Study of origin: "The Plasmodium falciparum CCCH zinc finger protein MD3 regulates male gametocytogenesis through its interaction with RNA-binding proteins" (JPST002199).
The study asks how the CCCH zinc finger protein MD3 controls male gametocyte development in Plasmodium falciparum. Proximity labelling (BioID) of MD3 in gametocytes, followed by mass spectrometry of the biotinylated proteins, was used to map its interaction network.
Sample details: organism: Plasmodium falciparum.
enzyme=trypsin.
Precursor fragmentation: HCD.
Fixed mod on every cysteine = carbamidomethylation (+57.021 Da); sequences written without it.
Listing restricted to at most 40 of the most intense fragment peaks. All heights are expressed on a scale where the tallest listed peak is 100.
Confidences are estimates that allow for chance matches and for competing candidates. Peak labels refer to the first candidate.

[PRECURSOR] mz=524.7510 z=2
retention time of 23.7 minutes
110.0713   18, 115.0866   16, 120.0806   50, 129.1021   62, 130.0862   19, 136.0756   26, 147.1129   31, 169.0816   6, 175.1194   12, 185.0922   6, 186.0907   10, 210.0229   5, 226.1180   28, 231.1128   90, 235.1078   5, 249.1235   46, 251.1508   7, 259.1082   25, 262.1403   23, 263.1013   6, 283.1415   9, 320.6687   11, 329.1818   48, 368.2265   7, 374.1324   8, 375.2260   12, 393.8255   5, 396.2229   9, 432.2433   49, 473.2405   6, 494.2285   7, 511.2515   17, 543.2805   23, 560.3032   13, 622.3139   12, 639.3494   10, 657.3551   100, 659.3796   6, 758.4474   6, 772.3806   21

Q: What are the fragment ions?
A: 120.0806 immonium F, 129.1021 y1-H2O, 130.0862 y1-NH3, 147.1129 y1, 226.1180 internal PQ, 235.1078 internal FD-CO, 249.1235 a2, 259.1082 b2-H2O, 262.1403 y2, 263.1013 internal FD, 283.1415 internal PQG, 320.6687 y6-NH3^2, 329.1818 y6^2, 374.1324 b3-H2O, 375.2260 y3, 396.2229 internal PQGL, 432.2433 y4, 511.2515 internal PQGLD, 543.2805 y5-NH3, 560.3032 y5, 639.3494 y6-H2O, 657.3551 y6, 772.3806 y7

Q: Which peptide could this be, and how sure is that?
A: EFDPQGLDK (99%)

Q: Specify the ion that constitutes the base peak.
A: m/z 657.3551 is identified as y6, representing the last 6 residues (PQGLDK), charge 1+.